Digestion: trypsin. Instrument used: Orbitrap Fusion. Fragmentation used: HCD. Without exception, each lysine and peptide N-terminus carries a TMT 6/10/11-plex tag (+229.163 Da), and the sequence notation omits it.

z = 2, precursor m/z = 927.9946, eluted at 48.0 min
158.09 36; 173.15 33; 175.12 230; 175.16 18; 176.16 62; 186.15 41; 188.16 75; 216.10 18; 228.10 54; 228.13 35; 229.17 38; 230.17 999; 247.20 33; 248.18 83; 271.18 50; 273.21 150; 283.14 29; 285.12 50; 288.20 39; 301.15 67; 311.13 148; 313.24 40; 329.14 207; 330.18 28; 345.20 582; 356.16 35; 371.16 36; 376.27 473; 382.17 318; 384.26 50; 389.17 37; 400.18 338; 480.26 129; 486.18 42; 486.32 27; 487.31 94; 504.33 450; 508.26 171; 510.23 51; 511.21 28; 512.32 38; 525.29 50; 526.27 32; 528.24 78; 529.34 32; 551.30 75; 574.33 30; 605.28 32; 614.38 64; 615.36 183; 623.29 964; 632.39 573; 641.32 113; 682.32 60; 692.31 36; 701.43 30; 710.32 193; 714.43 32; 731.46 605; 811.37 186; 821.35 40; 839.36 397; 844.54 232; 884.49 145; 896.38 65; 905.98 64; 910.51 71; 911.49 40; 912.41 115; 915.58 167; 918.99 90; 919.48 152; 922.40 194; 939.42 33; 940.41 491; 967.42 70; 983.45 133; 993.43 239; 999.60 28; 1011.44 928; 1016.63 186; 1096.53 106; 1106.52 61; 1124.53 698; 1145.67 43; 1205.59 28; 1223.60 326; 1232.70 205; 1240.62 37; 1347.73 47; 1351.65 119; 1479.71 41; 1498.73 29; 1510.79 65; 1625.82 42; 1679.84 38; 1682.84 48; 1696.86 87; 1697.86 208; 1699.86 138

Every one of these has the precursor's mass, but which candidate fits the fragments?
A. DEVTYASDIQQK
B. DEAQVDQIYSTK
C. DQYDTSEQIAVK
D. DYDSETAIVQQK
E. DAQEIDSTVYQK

Answer: D
Count of matched b and y ions: 8 for A, 4 for B, 5 for C, 22 for D and 6 for E.

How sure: 99%
Fragment assignments: 228.13: internal VQ; 230.17: cleaved tag; 345.20: b1; 376.27: y1; 389.17: internal SETA; 480.26: a2; 486.32: y2-H2O; 487.31: y2-NH3; 504.33: y2; 508.26: b2; 605.28: b3-H2O; 614.38: y3-H2O; 615.36: y3-NH3; 623.29: b3; 632.39: y3; 682.32: a4; 692.31: b4-H2O; 710.32: b4; 714.43: y4-NH3; 731.46: y4; 811.37: a5; 821.35: b5-H2O; 839.36: b5; 844.54: y5; 912.41: a6; 915.58: y6; 918.99: prec-H2O++; 919.48: prec-NH3++; 922.40: b6-H2O; 940.41: b6; 983.45: a7; 993.43: b7-H2O; 999.60: y7-NH3; 1011.44: b7; 1016.63: y7; 1096.53: a8; 1106.52: b8-H2O; 1124.53: b8; 1145.67: y8; 1205.59: b9-H2O; 1223.60: b9; 1232.70: y9; 1347.73: y10; 1351.65: b10; 1479.71: b11; 1510.79: y11